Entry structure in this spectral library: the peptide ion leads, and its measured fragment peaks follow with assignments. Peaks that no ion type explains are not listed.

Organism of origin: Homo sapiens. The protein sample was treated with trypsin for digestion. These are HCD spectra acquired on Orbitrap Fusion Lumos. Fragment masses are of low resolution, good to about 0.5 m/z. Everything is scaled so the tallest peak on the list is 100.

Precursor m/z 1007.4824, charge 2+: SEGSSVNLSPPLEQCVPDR
• 175.1;12 [y1]
• 217.1;9 [b2]
• 274.0;10 [b3]
• 343.2;7 [b4-H2O]
• 361.1;5 [b4]
• 387.2;24 [y3]
• 430.3;5 [b5-H2O]
• 486.2;6 [y4]
• 529.3;8 [b6-H2O or y9^2]
• 577.4;15 [y10^2]
• 589.2;5 [y5]
• 717.3;9 [y6]
• 718.3;5 [y6 iso1]
• 846.3;7 [y7]
• 861.3;6 [b9]
• 1056.5;10 [y9]
• 1153.5;100 [y10]
• 1154.5;54 [y10 iso1]
• 1240.5;52 [y11]
• 1241.5;35 [y11 iso1]
• 1353.7;8 [y12]
• 1354.6;8 [y12 iso1]
• 1467.6;11 [y13]
• 1468.7;7 [y13 iso1]
Estimated confidence: high, 99%